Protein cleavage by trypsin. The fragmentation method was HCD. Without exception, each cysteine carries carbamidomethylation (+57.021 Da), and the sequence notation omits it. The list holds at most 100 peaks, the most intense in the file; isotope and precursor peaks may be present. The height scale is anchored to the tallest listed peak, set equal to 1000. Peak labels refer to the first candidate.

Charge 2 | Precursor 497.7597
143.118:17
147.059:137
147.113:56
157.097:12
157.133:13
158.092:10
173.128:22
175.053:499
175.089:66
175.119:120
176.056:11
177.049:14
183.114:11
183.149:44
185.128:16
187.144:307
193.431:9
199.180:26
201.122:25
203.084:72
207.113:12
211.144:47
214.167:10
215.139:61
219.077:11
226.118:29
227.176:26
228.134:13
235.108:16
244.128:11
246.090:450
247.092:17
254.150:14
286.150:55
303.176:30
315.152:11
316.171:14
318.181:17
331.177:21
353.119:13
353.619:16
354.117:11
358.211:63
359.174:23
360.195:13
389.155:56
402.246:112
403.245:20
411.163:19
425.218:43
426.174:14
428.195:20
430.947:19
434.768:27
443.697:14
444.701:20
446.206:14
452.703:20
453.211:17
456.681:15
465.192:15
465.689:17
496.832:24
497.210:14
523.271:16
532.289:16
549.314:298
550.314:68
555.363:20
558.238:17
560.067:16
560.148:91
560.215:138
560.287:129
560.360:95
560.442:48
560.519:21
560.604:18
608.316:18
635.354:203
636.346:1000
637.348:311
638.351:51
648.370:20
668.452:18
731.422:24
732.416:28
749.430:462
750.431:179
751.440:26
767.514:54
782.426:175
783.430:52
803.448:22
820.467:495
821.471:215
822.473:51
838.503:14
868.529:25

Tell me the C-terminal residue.
Arginine [R].

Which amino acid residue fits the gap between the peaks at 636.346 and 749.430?
It works out to 113.084, which fits leucine or isoleucine (L/I) (residue mass 113.084).

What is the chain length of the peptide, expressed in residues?
Residues: 8.

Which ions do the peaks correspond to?
175.12  y1
303.18  y2
402.25  y3
549.31  y4
636.35  y5
749.43  y6
820.47  y7
175.05  b1
246.09  b2
359.17  b3
446.21  b4
158.09  y1-NH3
286.15  y2-NH3
532.29  y4-NH3
731.42  y6-H2O
803.45  y7-NH3
428.20  b4-H2O
147.06  a1
331.18  a3
157.13  internal AL-CO
173.13  internal LS-CO
183.11  internal LS-H2O
185.13  internal AL
201.12  internal LS
207.11  internal SF-CO
228.13  internal VQ
235.11  internal SF
176.06  b1 isotope
247.09  b2 isotope
550.31  y4 isotope
637.35  y5 isotope
638.35  y5 2nd isotope
750.43  y6 isotope
751.44  y6 2nd isotope
821.47  y7 isotope
822.47  y7 2nd isotope

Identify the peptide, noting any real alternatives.
(carb)-MALSFVQR
Certainty: firm

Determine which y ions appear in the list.
y1, y2, y3, y4, y5, y6 and y7.

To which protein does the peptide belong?
COP9 signalosome complex subunit 1 (GPS1, Q13098), residues 77 to 84.

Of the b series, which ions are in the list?
b1, b2, b3 and b4.

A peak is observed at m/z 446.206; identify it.
m/z 446.206 = b4; the first 4 residues (MALS), charge 1+.